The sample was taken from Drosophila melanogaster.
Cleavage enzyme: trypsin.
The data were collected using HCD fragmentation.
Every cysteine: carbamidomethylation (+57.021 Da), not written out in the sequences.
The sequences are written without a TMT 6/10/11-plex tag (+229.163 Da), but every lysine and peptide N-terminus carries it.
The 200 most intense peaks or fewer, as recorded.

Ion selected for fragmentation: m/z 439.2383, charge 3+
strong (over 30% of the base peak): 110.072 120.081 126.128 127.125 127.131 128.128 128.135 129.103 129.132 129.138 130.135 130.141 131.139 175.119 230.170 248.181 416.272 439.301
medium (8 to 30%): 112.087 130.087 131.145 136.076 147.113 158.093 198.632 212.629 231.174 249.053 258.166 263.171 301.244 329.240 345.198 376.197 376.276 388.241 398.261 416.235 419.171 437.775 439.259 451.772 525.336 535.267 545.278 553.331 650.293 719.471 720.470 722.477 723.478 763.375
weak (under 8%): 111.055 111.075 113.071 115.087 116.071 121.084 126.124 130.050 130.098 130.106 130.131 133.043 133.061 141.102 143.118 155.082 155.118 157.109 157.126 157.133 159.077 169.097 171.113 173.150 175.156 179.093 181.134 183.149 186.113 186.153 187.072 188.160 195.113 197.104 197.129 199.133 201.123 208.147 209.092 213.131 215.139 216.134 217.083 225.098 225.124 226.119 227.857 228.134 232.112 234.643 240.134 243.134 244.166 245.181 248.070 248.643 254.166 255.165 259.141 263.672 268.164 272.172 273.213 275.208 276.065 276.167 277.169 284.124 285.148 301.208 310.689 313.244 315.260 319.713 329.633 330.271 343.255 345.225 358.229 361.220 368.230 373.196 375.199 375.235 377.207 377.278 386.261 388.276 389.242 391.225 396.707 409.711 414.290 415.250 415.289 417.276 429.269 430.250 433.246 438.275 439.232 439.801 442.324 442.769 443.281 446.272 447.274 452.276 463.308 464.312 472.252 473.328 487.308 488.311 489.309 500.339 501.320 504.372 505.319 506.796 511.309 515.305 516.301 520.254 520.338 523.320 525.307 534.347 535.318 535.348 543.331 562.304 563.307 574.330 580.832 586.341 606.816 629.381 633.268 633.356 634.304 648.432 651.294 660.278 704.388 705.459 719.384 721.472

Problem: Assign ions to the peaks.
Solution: 110.072 immonium H | 111.075 immonium H 13C | 112.087 immonium R-NH3 | 126.124 reporter ion | 126.128 reporter ion | 127.125 reporter ion | 127.131 reporter ion | 128.128 reporter ion | 128.135 reporter ion | 129.132 reporter ion | 129.138 reporter ion | 130.131 reporter ion | 130.135 reporter ion | 130.141 reporter ion | 131.139 reporter ion | 131.145 reporter ion | 133.043 immonium C(cam) | 157.109 y1-H2O | 158.093 y1-NH3 | 175.119 y1 | 230.170 cleaved tag | 231.174 cleaved tag 13C | 259.141 y2-NH3 | 268.164 b3-H2O²⁺ | 276.167 y2 | 301.244 a1 | 329.240 b1 | 375.235 y3 | 388.276 a2 | 391.225 b5²⁺ | 398.261 b2-H2O | 416.272 b2 | 417.276 b2 13C | 525.336 a3 | 535.267 y4 | 535.318 b3-H2O | 553.331 b3 | 633.268 y5-NH3 | 650.293 y5 | 651.294 y5 13C | 763.375 y6

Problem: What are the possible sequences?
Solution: VSHIDCVTR (prob. 99%)

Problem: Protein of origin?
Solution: Structural maintenance of chromosomes protein (SMC3, Q24098), residues 1209 to 1217; the same sequence is also encoded elsewhere (other genes: 2).

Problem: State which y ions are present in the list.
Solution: y1, y2, y3, y4, y5 and y6.

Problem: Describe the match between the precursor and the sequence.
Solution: Theoretical m/z 439.2378; mass error +1.0 ppm.

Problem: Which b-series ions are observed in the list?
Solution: b1, b2, b3 and b5.